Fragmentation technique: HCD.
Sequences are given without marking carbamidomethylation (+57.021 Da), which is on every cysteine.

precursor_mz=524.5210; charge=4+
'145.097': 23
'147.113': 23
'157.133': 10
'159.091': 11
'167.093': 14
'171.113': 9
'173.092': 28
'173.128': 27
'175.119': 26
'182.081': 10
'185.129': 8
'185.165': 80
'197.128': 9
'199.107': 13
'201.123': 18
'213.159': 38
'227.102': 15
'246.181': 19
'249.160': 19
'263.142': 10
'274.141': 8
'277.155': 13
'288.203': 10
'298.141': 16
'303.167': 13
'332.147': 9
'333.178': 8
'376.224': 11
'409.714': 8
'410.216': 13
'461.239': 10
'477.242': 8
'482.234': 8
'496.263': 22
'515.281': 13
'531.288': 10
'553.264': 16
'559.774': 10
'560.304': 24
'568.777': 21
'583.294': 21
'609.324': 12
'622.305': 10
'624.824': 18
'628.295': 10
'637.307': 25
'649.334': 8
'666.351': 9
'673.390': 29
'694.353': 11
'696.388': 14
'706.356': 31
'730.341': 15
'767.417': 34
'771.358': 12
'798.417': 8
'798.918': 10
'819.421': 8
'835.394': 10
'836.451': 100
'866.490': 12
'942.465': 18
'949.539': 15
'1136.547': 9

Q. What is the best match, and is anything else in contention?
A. TATPEAIYGTSHVAISPSHR 0.99

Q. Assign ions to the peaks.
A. y(1) = 175.119, y(4) = 496.263, y(5) = 583.294, y(7) = 767.417, y(8) = 866.490, y(12) 2+ = 624.824, y(13) 2+ = 706.356, y(15) 2+ = 798.417, b(2) = 173.092, b(3) = 274.141, b(6)-H2O = 553.264, b(7)-H2O = 666.351, a(2) = 145.097, internal-PEA = 298.141, y(15) 2+ iso1 = 798.918